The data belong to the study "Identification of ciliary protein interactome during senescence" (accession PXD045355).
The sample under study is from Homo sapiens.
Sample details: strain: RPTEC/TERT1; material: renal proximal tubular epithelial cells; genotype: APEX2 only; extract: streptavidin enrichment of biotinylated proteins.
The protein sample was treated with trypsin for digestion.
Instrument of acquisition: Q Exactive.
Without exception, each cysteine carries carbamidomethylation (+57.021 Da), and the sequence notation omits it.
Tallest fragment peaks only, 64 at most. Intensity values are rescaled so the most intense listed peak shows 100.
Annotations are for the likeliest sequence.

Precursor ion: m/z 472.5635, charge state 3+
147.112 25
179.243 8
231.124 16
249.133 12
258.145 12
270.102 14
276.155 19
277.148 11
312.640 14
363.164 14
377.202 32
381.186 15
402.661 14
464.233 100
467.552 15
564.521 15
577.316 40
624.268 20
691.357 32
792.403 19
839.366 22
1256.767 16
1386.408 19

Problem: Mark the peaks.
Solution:
- 147.11: y1
- 249.13: b2-NH3
- 258.15: y2-H2O
- 276.16: y2
- 312.64: b5^2
- 363.16: b6^2
- 377.20: y3
- 381.19: b3
- 464.23: y4
- 577.32: y5
- 624.27: b5
- 691.36: y6
- 792.40: y7
- 839.37: b7

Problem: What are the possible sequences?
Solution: KHDNETNLSTEK (99%)